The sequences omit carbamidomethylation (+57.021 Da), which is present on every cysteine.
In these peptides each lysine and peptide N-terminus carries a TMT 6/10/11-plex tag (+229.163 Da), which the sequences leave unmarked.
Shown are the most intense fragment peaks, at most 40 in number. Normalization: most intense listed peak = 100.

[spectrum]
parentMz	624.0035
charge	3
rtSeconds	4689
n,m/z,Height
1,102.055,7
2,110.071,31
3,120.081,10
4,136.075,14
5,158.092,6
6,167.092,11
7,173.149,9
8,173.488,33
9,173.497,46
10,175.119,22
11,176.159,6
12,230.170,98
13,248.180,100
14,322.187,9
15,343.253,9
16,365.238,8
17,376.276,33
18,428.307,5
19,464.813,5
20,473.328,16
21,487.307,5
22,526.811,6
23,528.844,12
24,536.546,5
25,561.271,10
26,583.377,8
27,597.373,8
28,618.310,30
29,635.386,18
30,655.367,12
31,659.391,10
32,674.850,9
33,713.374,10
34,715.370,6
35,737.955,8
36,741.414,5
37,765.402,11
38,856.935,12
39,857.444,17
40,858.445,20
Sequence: SEDSDKDILFSR
Assignment confidence: 0.90
Could also be: none
Mods: only the fixed ones; Chemical formula: C75[13C]8H134N18[15N]2O28; Theoretical neutral mass: 1868.9886 Da; Error: +0.1 ppm; Intensity explained: 32%; Backbone bonds with an ion: 4 of 11
Fragment assignments: 175.12 -> y1 +R, 635.39 -> y5, 655.37 -> y9++, 561.27 -> b3 +SED, 618.31 -> b7++, 674.85 -> b8++ +I, 158.09 -> y1-NH3, 102.06 -> imm. E, 120.08 -> imm. F, 230.17 -> intact tag

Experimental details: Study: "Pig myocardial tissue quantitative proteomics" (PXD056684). The sample was obtained from Sus scrofa domesticus. Sample conditions: strain: Large White; material: myocardial tissue. Proteins were subjected to digestion with trypsin. The spectra come from Orbitrap Fusion, and fragmentation was by HCD.